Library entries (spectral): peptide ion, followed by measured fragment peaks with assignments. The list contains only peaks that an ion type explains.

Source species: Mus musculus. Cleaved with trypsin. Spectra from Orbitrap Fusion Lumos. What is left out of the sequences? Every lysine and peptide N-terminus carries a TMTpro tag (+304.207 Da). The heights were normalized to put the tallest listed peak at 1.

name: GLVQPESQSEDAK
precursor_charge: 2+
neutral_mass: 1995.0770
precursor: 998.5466
data:
  305.214: 0.25  # cleaved tag
  362.236: 0.49  # b1
  447.325: 0.39  # a2
  451.320: 0.47  # y1
  475.320: 0.84  # b2
  522.357: 0.70  # y2
  546.394: 0.10  # a3
  574.388: 0.85  # b3
  637.385: 0.19  # y3
  674.452: 0.14  # a4
  702.448: 1.00  # b4
  766.425: 0.12  # y4
  853.458: 0.20  # y5
  928.547: 0.17  # b6
  981.518: 0.11  # y6
  1068.541: 0.17  # y7
  1276.626: 0.12  # y9-H2O
  1294.646: 0.43  # y9
  1405.689: 0.18  # y10-NH3
Estimated confidence: 99%

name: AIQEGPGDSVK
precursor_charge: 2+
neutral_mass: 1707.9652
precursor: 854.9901
data:
  305.214: 0.32  # cleaved tag
  348.256: 0.31  # a1
  376.251: 1.00  # b1
  451.320: 0.63  # y1
  489.336: 0.64  # b2
  550.388: 0.12  # y2
  617.395: 0.37  # b3
  637.420: 0.48  # y3
  746.437: 0.35  # b4
  803.460: 0.19  # b5
  906.520: 0.19  # y6
  963.543: 0.47  # y7
  1072.559: 0.39  # b8
  1159.595: 0.12  # b9
  1203.619: 0.16  # y9-NH3
  1258.666: 0.10  # b10
Estimated confidence: 99%

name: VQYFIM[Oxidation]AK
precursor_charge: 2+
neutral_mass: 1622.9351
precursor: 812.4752
data:
  136.075: 0.09  # imm(Y)
  305.214: 0.59  # cleaved tag
  376.288: 0.50  # a1
  404.283: 1.00  # b1
  451.320: 0.41  # y1
  522.357: 0.32  # y2
  532.342: 0.66  # b2
  605.394: 0.71  # y3-CH4SO
  667.409: 0.26  # a3
  669.392: 0.25  # y3
  695.405: 0.46  # b3
  718.477: 0.22  # y4-CH4SO
  814.482: 0.34  # a4
  842.473: 0.71  # b4
  865.547: 0.32  # y5-CH4SO
  927.563: 0.33  # a5
  955.559: 0.54  # b5
  1028.605: 0.23  # y6-CH4SO
  1038.591: 0.25  # b6-CH4SO
  1102.596: 0.12  # b6
  1156.667: 0.24  # y7-CH4SO
Estimated confidence: 99%

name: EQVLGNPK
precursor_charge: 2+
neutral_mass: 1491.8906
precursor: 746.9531
data:
  305.214: 0.23  # cleaved tag
  406.262: 0.08  # a1
  434.257: 0.41  # b1
  451.319: 0.33  # y1
  530.363: 0.02  # y2-H2O
  548.372: 1.00  # y2
  562.315: 0.44  # b2
  633.388: 0.15  # a3
  645.391: 0.03  # y3-NH3
  661.383: 0.38  # b3
  719.436: 0.27  # y4
  774.468: 0.27  # b4
  831.489: 0.15  # b5
  832.518: 0.19  # y5
  917.538: 0.08  # a6
  928.507: 0.03  # b6-NH3
  931.589: 0.04  # y6
  945.531: 0.42  # b6
  1059.644: 0.03  # y7
Estimated confidence: 99%

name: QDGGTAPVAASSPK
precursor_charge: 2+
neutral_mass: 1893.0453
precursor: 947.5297
data:
  169.133: 0.03  # internal PV-CO
  197.128: 0.02  # internal PV
  268.165: 0.06  # internal APV
  305.214: 0.15  # cleaved tag
  339.203: 0.04  # internal APVA
  405.278: 0.06  # a1
  426.233: 0.02  # internal PVAAS
  433.273: 0.24  # b1
  451.320: 0.16  # y1
  548.299: 0.38  # b2
  548.372: 1.00  # y2
  605.323: 0.07  # b3
  635.404: 0.24  # y3
  662.342: 0.12  # b4
  704.427: 0.02  # y4-H2O
  722.436: 0.21  # y4
  735.395: 0.11  # a5
  745.378: 0.07  # b5-H2O
  763.390: 0.38  # b5
  793.473: 0.17  # y5
  806.431: 0.12  # a6
  816.416: 0.16  # b6-H2O
  834.427: 0.64  # b6
  846.503: 0.02  # y6-H2O
  864.510: 0.19  # y6
  931.482: 0.07  # b7
  963.577: 0.02  # y7
  1002.553: 0.07  # a8
  1012.531: 0.03  # b8-H2O
  1030.549: 0.23  # b8
  1060.632: 0.30  # y8
  1073.586: 0.03  # a9
  1101.586: 0.19  # b9
  1131.665: 0.06  # y9
  1172.620: 0.16  # b10
  1231.660: 0.02  # a11
  1241.640: 0.03  # b11-H2O
  1259.653: 0.07  # b11
  1328.677: 0.04  # b12-H2O
  1461.781: 0.03  # y13
Estimated confidence: 99%